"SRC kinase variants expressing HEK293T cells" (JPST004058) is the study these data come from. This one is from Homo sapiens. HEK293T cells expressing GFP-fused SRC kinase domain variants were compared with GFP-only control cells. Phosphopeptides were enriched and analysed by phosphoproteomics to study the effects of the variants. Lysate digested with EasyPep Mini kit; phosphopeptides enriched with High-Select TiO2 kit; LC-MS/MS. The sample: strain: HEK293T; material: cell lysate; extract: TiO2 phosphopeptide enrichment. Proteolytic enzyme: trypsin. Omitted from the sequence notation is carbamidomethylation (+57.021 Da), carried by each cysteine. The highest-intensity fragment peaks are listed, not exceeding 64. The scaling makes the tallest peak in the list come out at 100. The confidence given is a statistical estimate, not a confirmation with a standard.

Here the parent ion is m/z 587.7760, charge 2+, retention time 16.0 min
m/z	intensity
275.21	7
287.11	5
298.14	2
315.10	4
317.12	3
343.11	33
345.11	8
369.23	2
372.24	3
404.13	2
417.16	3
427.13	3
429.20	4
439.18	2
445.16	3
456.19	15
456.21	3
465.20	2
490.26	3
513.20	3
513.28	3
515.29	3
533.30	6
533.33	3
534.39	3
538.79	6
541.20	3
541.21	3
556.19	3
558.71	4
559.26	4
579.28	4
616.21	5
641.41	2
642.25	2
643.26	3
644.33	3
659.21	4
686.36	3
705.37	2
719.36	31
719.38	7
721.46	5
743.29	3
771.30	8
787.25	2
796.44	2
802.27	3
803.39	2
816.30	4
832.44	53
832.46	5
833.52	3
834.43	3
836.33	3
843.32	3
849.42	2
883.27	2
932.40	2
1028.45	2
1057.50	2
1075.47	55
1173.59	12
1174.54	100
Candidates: {"VY[Phospho]IGEEEKK": "99%"}
Formula: C49H80N11O20P | Calculated mass: 1173.5319 Da | Mass error: +4.7 ppm | Intensity explained: 67% | Bond coverage: 7 of 8 | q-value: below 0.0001 | Protein match: Phosphatidylinositol 5-phosphate 4-kinase type-2 gamma (PIP4K2C, Q8TBX8) | Measured neutral mass: 1173.537 Da | Residues whose order the peaks leave open: G4-E5
Marked peaks:
parent: 1174.54
y8: 1075.47
y7: 832.44
b2: 343.11
y6: 719.36
b3: 456.19
b6: 771.30
y2: 275.21
parent-98^2: 538.79
y4: 533.30
a2: 315.10
internal-GEEE: 445.16
y5-18: 644.33
y4-18: 515.29
b8: 1028.45
b5: 642.25